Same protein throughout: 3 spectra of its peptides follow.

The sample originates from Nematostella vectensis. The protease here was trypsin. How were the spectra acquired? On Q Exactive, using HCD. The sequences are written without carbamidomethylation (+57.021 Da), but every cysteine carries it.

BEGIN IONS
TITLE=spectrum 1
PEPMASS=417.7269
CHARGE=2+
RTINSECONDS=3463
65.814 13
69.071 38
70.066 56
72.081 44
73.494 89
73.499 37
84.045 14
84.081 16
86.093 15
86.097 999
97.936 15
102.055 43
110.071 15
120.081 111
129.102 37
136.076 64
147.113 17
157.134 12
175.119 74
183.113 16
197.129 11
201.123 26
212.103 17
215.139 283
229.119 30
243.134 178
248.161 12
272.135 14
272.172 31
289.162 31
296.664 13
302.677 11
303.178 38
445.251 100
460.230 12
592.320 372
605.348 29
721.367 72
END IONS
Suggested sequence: IEFGVNR
Assignment confidence: 99%
Fragment matches:
  72.08 immonium V
  84.05 immonium E-H2O
  86.10 immonium L/I
  102.06 immonium E
  120.08 immonium F
  175.12 y1
  215.14 a2
  243.13 b2
  272.14 y2-NH3
  289.16 y2
  296.66 y5 2+
  445.25 y4
  592.32 y5
  721.37 y6

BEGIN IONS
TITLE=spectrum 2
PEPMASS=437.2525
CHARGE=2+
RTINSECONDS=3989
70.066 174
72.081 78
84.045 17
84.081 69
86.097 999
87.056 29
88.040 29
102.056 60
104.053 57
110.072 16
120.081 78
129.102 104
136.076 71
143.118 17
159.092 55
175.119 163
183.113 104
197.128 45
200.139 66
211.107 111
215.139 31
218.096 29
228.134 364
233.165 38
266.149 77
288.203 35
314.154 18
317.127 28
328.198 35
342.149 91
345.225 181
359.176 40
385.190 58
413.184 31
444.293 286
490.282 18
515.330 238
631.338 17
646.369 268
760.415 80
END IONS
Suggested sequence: LNMAVGLR
Assignment confidence: 99%
Fragment matches:
  72.08 immonium V
  86.10 immonium L/I
  87.06 immonium N
  104.05 immonium M
  175.12 y1
  200.14 a2
  211.11 b2-NH3
  228.13 b2
  288.20 y2
  317.13 internal NMA
  328.20 y3-NH3
  342.15 b3-NH3
  345.23 y3
  359.18 b3
  413.18 b4-NH3
  444.29 y4
  515.33 y5
  646.37 y6
  760.42 y7

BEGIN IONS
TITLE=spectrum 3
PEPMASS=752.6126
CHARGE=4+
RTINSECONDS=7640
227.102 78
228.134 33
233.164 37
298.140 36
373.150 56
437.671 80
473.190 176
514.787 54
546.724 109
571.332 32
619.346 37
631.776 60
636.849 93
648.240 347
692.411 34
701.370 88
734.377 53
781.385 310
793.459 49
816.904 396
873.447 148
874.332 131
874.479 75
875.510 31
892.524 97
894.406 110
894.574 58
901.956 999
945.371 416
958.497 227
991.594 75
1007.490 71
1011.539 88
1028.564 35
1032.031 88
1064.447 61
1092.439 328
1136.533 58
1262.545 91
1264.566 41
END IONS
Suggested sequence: RCESDPEAFIGIACEMIPLEVVCRR
Assignment confidence: 99%
Fragment matches:
  227.10 internal PE
  298.14 internal PEA
  373.15 b6 2+
  437.67 b7 2+
  473.19 b8 2+
  514.79 y8 2+
  546.72 b9 2+
  571.33 y9 2+
  631.78 b11 2+
  636.85 y10 2+
  648.24 b5
  701.37 y11 2+
  781.39 y12 2+
  816.90 y13 2+
  873.45 y14 2+
  874.33 b7
  901.96 y15 2+
  945.37 b8
  958.50 y16 2+
  1011.54 y8-NH3
  1028.56 y8
  1032.03 y17 2+
  1064.45 a9
  1092.44 b9
  1262.55 b11

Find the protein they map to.
PurE domain-containing protein (NEMVEDRAFT_v1g142804, A7T273).

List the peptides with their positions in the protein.
RCESDPEAFIGIACEMIPLEVVCRR (76-100), IEFGVNR (190-196), LNMAVGLR (404-411).

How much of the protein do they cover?
40 of 421 amino acid residues (10%).